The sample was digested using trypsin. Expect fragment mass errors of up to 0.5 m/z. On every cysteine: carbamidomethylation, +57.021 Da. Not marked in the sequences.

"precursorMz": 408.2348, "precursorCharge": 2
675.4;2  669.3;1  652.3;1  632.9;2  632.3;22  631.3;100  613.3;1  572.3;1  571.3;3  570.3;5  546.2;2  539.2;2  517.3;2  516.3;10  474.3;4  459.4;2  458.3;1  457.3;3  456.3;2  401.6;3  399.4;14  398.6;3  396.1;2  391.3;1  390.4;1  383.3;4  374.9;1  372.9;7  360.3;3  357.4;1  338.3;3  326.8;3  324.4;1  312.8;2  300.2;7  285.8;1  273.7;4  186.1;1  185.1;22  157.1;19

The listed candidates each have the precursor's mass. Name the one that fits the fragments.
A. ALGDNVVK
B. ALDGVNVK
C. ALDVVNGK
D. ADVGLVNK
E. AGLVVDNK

Result: B, ALDGVNVK.

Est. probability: 99%
Peak annotations: 360.3 y(3); 516.3 y(5); 631.3 y(6); 372.9 y(7)²⁺; 185.1 b(2); 300.2 b(3); 456.3 b(5); 570.3 b(6); 157.1 a(2); 399.4 prec-H2O²⁺; 517.3 y(5) iso1; 632.3 y(6) iso1